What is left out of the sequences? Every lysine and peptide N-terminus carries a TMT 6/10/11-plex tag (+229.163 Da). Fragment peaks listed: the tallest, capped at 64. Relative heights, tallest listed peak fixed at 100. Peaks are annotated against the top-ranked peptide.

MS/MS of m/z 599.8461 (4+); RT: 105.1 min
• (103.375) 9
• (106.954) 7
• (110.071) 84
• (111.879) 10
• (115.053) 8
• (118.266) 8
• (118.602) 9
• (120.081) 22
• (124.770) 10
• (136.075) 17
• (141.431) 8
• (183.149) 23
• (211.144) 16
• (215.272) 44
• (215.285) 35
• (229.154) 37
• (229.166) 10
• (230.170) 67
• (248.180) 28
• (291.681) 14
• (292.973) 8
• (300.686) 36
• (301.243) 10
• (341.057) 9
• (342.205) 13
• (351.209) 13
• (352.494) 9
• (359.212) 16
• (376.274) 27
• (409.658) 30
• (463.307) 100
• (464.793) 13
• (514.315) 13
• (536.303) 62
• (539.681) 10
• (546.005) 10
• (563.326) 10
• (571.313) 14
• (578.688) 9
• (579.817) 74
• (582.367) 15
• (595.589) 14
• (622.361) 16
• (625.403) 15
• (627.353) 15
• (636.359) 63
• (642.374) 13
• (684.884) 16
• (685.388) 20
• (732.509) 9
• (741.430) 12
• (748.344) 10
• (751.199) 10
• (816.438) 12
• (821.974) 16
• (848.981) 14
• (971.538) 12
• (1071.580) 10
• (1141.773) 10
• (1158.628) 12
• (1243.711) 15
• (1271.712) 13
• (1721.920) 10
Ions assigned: 376.274 = y1 | 463.307 = y2 | 300.686 = y3++ | 351.209 = y4++ | 816.438 = y5 | 563.326 = y8++ | 536.303 = b7++ | 1158.628 = b8 | 579.817 = b8++ | 1271.712 = b9 | 636.359 = b9++ | 684.884 = b10++ | 741.430 = b11++ | 291.681 = y3-H2O++ | 342.205 = y4-H2O++ | 627.353 = b9-H2O++ | 1243.711 = a9 | 595.589 = precursor-NH3++++ | 183.149 = int. LP-CO | 211.144 = int. LP | 110.071 = immonium H | 230.170 = whole tag | 685.388 = b10++ isotope
Proposed peptide: LRETNLDSLPLVDTHSK [confident]
Elemental formula: C99[13C]8H180N26[15N]2O33
Calculated mass: 2395.3477 Da
Error: +3.2 ppm
Cleavages seen: 10 of 16
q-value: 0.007
Protein's organism: Homo sapiens
Neutral mass: 2395.355 Da
Cleavage: one end was not made by the enzyme
Residues whose order the peaks leave open: L1-D7

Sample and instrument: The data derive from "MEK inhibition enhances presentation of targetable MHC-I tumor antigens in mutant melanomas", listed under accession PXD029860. The biological source of the sample is Homo sapiens. Conditions of this sample: strain: SK-MEL-2; material: melanoma cells. Digestion enzyme: trypsin. Acquisition: HCD on Orbitrap Exploris 480.